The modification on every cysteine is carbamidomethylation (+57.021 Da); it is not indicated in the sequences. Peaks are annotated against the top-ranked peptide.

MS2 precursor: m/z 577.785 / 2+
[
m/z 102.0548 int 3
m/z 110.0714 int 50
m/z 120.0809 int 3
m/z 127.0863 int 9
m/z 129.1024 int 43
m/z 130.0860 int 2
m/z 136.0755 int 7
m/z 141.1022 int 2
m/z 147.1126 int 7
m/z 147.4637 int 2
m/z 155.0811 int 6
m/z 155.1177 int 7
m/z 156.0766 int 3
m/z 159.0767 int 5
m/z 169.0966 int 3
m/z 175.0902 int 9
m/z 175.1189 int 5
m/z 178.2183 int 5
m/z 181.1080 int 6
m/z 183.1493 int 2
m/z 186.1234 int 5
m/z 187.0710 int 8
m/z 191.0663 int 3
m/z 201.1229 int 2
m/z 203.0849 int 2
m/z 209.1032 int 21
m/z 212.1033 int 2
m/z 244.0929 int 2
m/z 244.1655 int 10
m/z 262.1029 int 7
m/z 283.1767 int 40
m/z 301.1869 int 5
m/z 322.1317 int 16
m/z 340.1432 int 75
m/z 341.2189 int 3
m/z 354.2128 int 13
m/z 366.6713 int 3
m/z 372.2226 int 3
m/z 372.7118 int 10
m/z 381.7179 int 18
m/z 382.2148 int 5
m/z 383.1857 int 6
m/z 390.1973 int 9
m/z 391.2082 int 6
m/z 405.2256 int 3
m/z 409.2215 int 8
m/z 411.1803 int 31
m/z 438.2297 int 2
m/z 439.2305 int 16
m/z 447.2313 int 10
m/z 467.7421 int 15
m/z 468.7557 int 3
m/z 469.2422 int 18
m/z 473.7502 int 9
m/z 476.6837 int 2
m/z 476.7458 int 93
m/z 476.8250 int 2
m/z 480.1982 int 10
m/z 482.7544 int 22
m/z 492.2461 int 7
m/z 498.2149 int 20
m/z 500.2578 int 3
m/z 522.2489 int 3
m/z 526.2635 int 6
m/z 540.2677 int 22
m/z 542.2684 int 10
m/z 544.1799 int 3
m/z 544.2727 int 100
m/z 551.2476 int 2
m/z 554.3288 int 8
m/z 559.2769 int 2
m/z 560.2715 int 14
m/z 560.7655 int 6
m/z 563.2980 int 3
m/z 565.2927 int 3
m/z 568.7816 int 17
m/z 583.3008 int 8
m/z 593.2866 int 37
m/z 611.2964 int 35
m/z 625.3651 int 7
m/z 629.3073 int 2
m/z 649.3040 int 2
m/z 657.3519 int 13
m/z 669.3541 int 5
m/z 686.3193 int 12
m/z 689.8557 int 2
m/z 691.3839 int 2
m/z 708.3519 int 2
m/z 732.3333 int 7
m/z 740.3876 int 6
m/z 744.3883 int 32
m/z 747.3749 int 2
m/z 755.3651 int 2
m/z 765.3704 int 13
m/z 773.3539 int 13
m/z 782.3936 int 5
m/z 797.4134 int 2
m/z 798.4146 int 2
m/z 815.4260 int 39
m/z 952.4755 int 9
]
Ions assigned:
mz,ion
191.07,y2 +DG
262.10,y3 +A
390.20,y4 +K
544.27,y6 +PG
657.35,y7 +L
744.39,y8 +S
815.43,y9 +A
952.48,y10 +H
476.75,y10^2
542.27,y11^2 +M
203.08,b2 +AM
340.14,b3 +H
411.18,b4 +A
498.21,b5 +S
611.30,b6 +L
708.35,b7 +P
765.37,b8 +G
383.19,b8^2
482.75,b10^2 +KA
540.27,b11^2 +D
244.09,y3-H2O
526.26,y6-H2O
797.41,y9-H2O
467.74,y10-H2O^2
322.13,b3-H2O
480.20,b5-H2O
593.29,b6-H2O
438.23,b9-H2O^2
473.75,b10-H2O^2
175.09,a2
583.30,a6
568.78,precursor-H2O^2
127.09,int PG-CO
155.08,int PG
159.08,int AS
181.11,int HA-CO
186.12,int GK
187.07,int AD
201.12,int SL
209.10,int HA
283.18,int PGK
354.21,int PGKA
409.22,int HASL
469.24,int PGKAD
110.07,H immonium
Assignment: AMHASLPGKADG
Probability correct: 0.99
Modifications: none
Molecular formula: C48H79N15O16S
Calculated mass: 1153.5550 Da
Share of listed intensity explained: 73%
Bond coverage: 11 of 11
Observed mass: 1153.555 Da
Termini: one end was not made by the enzyme

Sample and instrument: Recorded for this sample: run type: standard; material: synthetic tryptic peptide pool. The measurements used Orbitrap Fusion ETD as the mass spectrometer and HCD for fragmentation. The peptides are synthetic standards.